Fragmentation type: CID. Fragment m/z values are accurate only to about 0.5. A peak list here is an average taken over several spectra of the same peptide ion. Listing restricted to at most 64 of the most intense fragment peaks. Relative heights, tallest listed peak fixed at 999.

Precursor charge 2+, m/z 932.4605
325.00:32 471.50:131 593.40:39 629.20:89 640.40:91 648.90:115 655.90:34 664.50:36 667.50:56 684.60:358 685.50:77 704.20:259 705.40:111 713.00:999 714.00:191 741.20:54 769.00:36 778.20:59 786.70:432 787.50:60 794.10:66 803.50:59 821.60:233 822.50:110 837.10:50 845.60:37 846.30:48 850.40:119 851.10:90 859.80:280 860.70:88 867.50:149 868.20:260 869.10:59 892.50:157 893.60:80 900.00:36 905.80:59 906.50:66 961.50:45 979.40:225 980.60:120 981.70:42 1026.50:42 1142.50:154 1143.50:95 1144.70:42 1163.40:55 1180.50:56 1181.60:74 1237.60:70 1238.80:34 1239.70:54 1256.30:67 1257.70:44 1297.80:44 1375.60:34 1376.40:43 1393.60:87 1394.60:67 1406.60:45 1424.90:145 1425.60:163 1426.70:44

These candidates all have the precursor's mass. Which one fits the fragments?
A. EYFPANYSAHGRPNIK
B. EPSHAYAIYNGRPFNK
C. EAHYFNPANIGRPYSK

Select A (EYFPANYSAHGRPNIK).

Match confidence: 99%
Interpreted peaks:
* 471.50 = y4
* 629.20 = y11++
* 664.50 = y12++
* 667.50 = y6-NH3
* 684.60 = y6
* 685.50 = y6 M+1
* 704.20 = y13-H2O++ or b6-H2O
* 713.00 = y13++
* 786.70 = y14++
* 821.60 = y7
* 822.50 = y7 M+1
* 867.50 = b7-H2O
* 868.20 = y15++
* 892.50 = y8
* 893.60 = y8 M+1
* 961.50 = y9-H2O
* 979.40 = y9
* 980.60 = y9 M+1
* 1026.50 = b9-NH3
* 1142.50 = y10
* 1143.50 = y10 M+1
* 1180.50 = b10
* 1237.60 = b11
* 1239.70 = y11-NH3
* 1375.60 = b12-H2O
* 1393.60 = b12
* 1394.60 = b12 M+1
* 1424.90 = y13